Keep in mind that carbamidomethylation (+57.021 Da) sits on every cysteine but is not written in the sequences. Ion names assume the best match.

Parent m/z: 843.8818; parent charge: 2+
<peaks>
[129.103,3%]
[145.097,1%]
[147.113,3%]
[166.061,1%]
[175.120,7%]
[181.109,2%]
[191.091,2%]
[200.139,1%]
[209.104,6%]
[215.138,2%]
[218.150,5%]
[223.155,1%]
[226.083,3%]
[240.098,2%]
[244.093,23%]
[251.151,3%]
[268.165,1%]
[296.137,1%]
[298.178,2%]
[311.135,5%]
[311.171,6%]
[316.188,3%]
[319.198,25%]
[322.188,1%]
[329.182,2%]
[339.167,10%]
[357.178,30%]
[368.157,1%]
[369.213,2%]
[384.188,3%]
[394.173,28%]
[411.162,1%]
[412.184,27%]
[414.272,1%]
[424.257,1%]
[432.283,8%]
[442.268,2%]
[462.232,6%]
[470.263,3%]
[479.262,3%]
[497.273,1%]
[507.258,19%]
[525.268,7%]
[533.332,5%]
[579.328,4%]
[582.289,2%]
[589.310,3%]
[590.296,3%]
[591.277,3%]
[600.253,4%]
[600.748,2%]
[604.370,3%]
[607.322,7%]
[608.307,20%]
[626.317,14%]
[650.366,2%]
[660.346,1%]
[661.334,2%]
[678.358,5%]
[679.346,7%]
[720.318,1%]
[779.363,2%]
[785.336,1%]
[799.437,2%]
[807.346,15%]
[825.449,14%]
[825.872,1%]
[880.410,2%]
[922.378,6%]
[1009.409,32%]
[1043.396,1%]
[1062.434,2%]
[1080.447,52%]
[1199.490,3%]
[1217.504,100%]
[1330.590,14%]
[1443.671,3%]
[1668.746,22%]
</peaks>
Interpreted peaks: 175.120 is y1; 462.232 is y4; 591.277 is y5; 720.318 is y6; 807.346 is y7; 922.378 is y8; 1009.409 is y9; 1080.447 is y10; 1217.504 is y11; 1330.590 is y12; 1443.671 is y13; 779.363 is y14 2+; 244.093 is b2; 357.178 is b3; 470.263 is b4; 607.322 is b5; 678.358 is b6; 880.410 is b8; 1062.434 is y10-H2O; 1199.490 is y11-H2O; 600.253 is y11-H2O 2+; 600.748 is y11-NH3 2+; 226.083 is b2-H2O; 339.167 is b3-H2O; 589.310 is b5-H2O; 590.296 is b5-NH3; 660.346 is b6-H2O; 661.334 is b6-NH3; 329.182 is a3; 442.268 is a4; 579.328 is a5; 650.366 is a6; 181.109 is internal HA-CO; 209.104 is internal HA; 223.155 is internal IH-CO; 251.151 is internal IH; 296.137 is internal HAS; 322.188 is internal IHA; 411.162 is internal HASD
What it could be:
* ENLIHASDSEESAER (prob. 0.99)
Modified residues: none
Molecular formula: C67H107N21O30
Calculated monoisotopic mass: 1685.7493 Da
Error: -0.1 ppm
Bond coverage: 12 of 14
Taxon: Streptomyces rimosus
Measured neutral mass: 1685.749 Da
Stretches of unproven order: S12-E14

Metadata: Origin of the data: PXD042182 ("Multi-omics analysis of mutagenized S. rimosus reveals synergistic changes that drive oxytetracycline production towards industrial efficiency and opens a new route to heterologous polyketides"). Sample organism: Streptomyces rimosus subsp. rimosus. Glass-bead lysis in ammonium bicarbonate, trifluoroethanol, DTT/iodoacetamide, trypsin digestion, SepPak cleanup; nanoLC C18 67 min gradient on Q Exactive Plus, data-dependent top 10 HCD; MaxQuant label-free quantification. Sample conditions: material: cells. Proteins were digested with trypsin. The peak lists were processed by MaxQuant, which moves fragments of known charge to their 1+ m/z.